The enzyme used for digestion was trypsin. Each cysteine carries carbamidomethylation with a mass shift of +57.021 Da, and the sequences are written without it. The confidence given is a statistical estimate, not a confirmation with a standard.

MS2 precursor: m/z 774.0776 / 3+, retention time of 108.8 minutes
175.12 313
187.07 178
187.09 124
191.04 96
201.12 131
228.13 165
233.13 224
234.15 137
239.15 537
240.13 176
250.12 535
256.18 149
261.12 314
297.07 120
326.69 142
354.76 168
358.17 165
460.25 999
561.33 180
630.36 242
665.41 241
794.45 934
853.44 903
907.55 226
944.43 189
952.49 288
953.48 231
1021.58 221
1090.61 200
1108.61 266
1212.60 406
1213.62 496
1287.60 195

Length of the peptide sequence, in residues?
20 residues in total.

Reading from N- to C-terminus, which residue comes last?
K (lysine).

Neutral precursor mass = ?
That works out to 2319.211 Da: (m/z − 1.00728) × 3.

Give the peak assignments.
internal LN 228.13 | internal PY-28 233.13 | y2 234.15 | b2-17 239.15 | b2 256.18 | internal PY 261.12 | y5 561.33 | b6 665.41 | b7 794.45 | y7 853.44 | b8 907.55 | y8 952.49 | b9 1021.58 | b10-18 1090.61 | b10 1108.61 | y10 1212.60

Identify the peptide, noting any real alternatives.
* VRPIAQELNSPYVYELDVSK: 99%

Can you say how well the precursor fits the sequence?
Referenced to the computed m/z of 774.0776, the error is 0.0 ppm.

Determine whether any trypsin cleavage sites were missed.
Zero.